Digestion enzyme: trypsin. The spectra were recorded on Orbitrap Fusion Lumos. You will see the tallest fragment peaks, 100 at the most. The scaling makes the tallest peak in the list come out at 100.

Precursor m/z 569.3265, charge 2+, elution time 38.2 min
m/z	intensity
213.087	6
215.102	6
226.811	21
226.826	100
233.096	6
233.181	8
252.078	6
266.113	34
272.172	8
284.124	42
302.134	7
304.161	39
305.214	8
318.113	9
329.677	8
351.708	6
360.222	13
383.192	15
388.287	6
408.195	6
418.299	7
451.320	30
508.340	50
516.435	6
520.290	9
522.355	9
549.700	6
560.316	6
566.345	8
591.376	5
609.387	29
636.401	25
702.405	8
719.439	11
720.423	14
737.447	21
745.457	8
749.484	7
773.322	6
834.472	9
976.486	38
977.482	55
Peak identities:
mz,ion
215.102,b2
284.124,b3-H2O
302.134,b3
305.214,tag ion
360.222,y4-H2O++
383.192,b4-H2O
451.320,y1
508.340,y2
560.316,prec-H2O++
591.376,y3-H2O
609.387,y3
719.439,y4-H2O
720.423,y4-NH3
737.447,y4
First choice: [+42.0106]-ATSVQTGK[+304.2071]
Conf.: high, 99%
Modifications: acetylation on the N-terminus and a TMTpro tag on K8
Elemental formula: C42[13C]7H85N11[15N]2O17
Precursor mass error: +2.0 ppm
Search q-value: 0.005
Order not fixed by the main ion series: A1-T2